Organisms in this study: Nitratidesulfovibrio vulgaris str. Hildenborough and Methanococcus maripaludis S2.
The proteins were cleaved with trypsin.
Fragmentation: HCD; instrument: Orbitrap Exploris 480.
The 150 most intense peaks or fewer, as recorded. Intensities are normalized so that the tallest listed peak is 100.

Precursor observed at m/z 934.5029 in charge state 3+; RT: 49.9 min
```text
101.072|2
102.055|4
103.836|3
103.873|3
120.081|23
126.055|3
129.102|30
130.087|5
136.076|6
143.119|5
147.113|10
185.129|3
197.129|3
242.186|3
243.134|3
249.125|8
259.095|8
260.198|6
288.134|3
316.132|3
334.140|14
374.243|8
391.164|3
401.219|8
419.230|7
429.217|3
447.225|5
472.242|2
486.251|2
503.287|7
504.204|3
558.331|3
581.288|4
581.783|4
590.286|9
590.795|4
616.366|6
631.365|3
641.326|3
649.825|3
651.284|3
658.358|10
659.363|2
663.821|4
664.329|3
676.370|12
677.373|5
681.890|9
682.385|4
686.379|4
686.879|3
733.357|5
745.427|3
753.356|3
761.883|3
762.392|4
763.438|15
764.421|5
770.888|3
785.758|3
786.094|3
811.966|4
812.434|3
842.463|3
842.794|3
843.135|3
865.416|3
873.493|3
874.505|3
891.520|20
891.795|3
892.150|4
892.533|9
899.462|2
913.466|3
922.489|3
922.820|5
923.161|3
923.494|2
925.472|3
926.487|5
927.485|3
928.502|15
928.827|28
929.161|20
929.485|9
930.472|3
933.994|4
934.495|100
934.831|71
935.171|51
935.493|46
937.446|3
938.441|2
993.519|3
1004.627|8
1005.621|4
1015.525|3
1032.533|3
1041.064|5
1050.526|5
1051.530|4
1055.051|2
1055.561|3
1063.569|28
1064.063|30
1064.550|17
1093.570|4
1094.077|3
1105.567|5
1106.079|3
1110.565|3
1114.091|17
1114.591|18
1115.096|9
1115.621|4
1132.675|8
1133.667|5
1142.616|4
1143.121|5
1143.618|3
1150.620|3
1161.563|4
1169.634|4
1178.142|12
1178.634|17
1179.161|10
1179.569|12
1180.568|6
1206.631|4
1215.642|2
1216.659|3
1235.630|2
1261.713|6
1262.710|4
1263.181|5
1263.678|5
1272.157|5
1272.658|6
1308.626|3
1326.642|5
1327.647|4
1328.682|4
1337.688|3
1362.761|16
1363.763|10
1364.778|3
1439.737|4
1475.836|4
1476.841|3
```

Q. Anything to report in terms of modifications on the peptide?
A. Negative.

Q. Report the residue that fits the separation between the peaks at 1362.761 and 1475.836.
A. A gap of 113.075 fits leucine or isoleucine (L/I), residue mass 113.084.

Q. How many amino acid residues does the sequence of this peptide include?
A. The peptide has 23 residues.

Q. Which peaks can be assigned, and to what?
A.
  147.113 y1 +K
  260.198 y2 +L
  374.243 y3 +N
  503.287 y4 +E
  616.366 y5 +L
  763.438 y6 +F
  891.520 y7 +K
  1004.627 y8 +I
  1132.675 y9 +Q
  1261.713 y10 +E
  631.365 y10(2+)
  1362.761 y11 +T
  681.890 y11(2+)
  1475.836 y12 +I
  811.966 y13(2+) +F
  1063.569 y17(2+)
  1114.091 y18(2+) +T
  1178.142 y19(2+) +K
  1263.181 y21(2+) +GI
  842.463 y21(3+)
  334.140 b3 +EFG
  447.225 b4 +I
  676.370 b6 +KT
  1050.526 b9 +PYN
  1179.569 b10 +E
  590.286 b10(2+)
  1326.642 b11 +F
  663.821 b11(2+)
  1439.737 b12 +I
  770.888 b13(2+) +T
  1093.570 b18(2+)
  129.102 y1-H2O
  130.087 y1-NH3
  242.186 y2-H2O
  486.251 y4-NH3
  745.427 y6-H2O
  558.331 y9-NH3(2+)
  1055.051 y17-NH3(2+)
  1105.567 y18-NH3(2+)
  1169.634 y19-NH3(2+)
  316.132 b3-H2O
  429.217 b4-H2O
  658.358 b6-H2O
  1032.533 b9-H2O
  1161.563 b10-H2O
  581.288 b10-H2O(2+)
  581.783 b10-NH3(2+)
  1308.626 b11-H2O
  761.883 b13-H2O(2+)
  102.055 a1
  249.125 a2
  419.230 a4
  928.502 parent-H2O(3+)
  928.827 parent-NH3(3+)
  934.495 parent(3+)
  243.134 internal LE
  391.164 internal NEF
  472.242 internal ITEQ
  651.284 internal PYNEF
  101.072 Q immonium
  120.081 F immonium
  136.076 Y immonium
  659.363 b6-H2O isotope
  664.329 b11(2+) isotope
  677.373 b6 isotope
  682.385 y11(2+) isotope
  842.794 y21(3+) isotope
  843.135 y21(3+) 2nd isotope
  929.161 parent-NH3(3+) isotope
  934.831 parent(3+) isotope
  935.171 parent(3+) 2nd isotope
  1051.530 b9 isotope
  1055.561 y17-NH3(2+) isotope
  1064.063 y17(2+) isotope
  1094.077 b18(2+) isotope
  1114.591 y18(2+) isotope
  1115.096 y18(2+) 2nd isotope
  1178.634 y19(2+) isotope
  1180.568 b10 isotope
  1262.710 y10 isotope
  1263.678 y21(2+) isotope
  1327.647 b11 isotope
  1363.763 y11 isotope
  1364.778 y11 2nd isotope
  1476.841 y12 isotope

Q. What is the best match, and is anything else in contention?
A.
#1 EFGIKTPYNEFITEQIKFLENLK (confident)